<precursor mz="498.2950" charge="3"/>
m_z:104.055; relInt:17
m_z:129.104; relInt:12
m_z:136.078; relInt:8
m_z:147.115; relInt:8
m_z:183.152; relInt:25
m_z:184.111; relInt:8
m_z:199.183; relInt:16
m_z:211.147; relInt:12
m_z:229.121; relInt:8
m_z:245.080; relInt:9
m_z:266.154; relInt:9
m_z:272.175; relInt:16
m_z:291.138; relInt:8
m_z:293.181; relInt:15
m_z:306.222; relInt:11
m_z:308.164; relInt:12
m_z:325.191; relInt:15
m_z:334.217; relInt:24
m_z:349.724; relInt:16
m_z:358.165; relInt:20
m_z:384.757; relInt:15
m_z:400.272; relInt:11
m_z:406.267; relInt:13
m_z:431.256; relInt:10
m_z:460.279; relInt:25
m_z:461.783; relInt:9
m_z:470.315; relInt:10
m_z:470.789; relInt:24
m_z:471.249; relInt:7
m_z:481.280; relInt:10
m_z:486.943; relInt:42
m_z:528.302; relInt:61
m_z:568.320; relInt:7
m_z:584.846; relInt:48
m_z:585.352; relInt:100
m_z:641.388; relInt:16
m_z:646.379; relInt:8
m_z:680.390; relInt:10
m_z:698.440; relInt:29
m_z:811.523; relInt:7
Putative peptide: NPILDELIGQKPR (99%)
Mods: none
Elemental formula: C66H113N19O20
Calculated monoisotopic mass: 1491.8409 Da
Error: +14.9 ppm
Explained intensity: 69%
Cleavages seen: 10 of 12
Species: Carnobacterium divergens
Order not shown by the fragments: G9-Q10, P12-R13
Labelled peaks:
272.175 y(2)
400.272 y(3)
585.352 y(5)
293.181 y(5)(2+)
698.440 y(6)
349.724 y(6)(2+)
811.523 y(7)
406.267 y(7)(2+)
470.789 y(8)(2+)
528.302 y(9)(2+)
584.846 y(10)(2+)
641.388 y(11)(2+)
460.279 y(12)(3+)
325.191 b(3)
461.783 y(8)-H2O(2+)
308.164 b(3)-NH3
184.111 a(2)
183.152 int. PI-CO
211.147 int. PI
229.121 int. LD
245.080 int. DE
358.165 int. LDE
471.249 int. ILDE

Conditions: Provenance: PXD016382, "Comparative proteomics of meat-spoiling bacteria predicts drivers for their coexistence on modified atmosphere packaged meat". Recorded for this sample: material: bacterial cells; medium: meat simulation medium; time: exponential growth phase. Protease: trypsin. The measurements used Q Exactive HF-X as the mass spectrometer and HCD for fragmentation.